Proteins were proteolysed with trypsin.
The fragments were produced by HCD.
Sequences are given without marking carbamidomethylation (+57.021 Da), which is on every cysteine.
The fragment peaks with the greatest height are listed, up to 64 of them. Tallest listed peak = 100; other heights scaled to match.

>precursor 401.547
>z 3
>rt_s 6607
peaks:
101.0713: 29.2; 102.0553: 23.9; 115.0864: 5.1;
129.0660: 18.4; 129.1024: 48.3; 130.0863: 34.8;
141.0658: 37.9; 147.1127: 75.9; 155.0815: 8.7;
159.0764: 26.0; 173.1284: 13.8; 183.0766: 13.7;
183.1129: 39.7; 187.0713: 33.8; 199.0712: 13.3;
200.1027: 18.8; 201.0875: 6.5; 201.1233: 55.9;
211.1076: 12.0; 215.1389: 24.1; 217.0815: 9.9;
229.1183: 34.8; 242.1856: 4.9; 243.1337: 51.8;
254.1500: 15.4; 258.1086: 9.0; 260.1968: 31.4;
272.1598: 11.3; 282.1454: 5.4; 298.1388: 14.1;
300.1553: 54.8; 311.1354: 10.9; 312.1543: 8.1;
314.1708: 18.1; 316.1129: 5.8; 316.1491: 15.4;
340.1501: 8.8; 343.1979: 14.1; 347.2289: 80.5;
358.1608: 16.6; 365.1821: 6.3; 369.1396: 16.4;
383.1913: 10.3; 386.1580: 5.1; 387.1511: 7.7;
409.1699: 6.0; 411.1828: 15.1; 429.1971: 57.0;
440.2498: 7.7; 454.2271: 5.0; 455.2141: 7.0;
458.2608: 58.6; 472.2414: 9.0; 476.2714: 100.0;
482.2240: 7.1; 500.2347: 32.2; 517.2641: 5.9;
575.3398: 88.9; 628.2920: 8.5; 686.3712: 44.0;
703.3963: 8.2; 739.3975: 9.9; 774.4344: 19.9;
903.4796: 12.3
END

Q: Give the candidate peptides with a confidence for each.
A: ADLEAQVESLK
Conf.: 0.99

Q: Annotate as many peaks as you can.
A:
101.0713: imm(Q)
102.0553: imm(E)
129.1024: y1-H2O
130.0863: y1-NH3
147.1127: y1
159.0764: a2
173.1284: int. SL-CO
183.0766: int. EA-H2O
183.1129: int. SL-H2O
187.0713: b2
199.0712: int. ES-H2O
200.1027: int. AQ
201.0875: int. EA
201.1233: int. SL
215.1389: int. LE-CO
217.0815: int. ES
229.1183: int. DL
242.1856: y2-H2O
243.1337: int. LE
260.1968: y2
272.1598: a3
282.1454: b3-H2O
298.1388: int. VES-H2O
300.1553: b3
314.1708: int. LEA
316.1491: int. VES
340.1501: int. DLE-H2O
343.1979: y6-H2O^2
347.2289: y3
358.1608: int. DLE
411.1828: b4-H2O
429.1971: b4
458.2608: y4-H2O
472.2414: a5
476.2714: y4
482.2240: b5-H2O
500.2347: b5
575.3398: y5
628.2920: b6
686.3712: y6-NH3
703.3963: y6
774.4344: y7
903.4796: y8

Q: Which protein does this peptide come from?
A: Keratin, type I cuticular Ha2 (KRT32, Q14532), residues 214 to 224 (shared; other genes: 1).

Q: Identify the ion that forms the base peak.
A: m/z 476.2714 corresponds to y4, i.e. the last 4 residues (ESLK), charge 1+.

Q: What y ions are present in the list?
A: y1, y2, y3, y4, y5, y6, y7 and y8.

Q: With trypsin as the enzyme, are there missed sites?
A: There are none.